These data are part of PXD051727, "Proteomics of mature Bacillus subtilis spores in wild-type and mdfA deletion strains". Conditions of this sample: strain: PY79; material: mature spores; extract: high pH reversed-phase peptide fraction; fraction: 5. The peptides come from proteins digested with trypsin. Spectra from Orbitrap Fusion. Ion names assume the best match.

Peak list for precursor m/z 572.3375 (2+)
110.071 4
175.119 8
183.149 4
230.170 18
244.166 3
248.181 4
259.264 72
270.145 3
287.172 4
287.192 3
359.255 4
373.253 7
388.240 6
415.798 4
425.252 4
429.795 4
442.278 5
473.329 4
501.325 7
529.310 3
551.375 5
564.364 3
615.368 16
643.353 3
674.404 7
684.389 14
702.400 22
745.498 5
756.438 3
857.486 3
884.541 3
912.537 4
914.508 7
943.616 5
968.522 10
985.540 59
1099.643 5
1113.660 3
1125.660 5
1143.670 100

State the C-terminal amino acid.
Arginine, R.

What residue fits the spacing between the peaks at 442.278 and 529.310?
Difference 87.032, in line with serine (S) (residue mass 87.032).

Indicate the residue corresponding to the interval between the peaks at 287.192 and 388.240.
The match is threonine (T): gap 101.048, residue mass 101.048.

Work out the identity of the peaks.
175.119 [y1+], 442.278 [y4+], 529.310 [y5+], 643.353 [y6+], 756.438 [y7+], 857.486 [y8+], 287.192 [b1+], 388.240 [b2+], 501.325 [b3+], 615.368 [b4+], 702.400 [b5+], 912.537 [b7+], 425.252 [y4-NH3+], 684.389 [b5-H2O+], 473.329 [a3+], 674.404 [a5+], 884.541 [a7+], 1143.670 [parent+], 230.170 [whole tag]

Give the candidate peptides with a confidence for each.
{"(tmt)-GTINSPIGR": "high"}

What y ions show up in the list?
y1, y4, y5, y6, y7 and y8.

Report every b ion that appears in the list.
b1, b2, b3, b4, b5 and b7.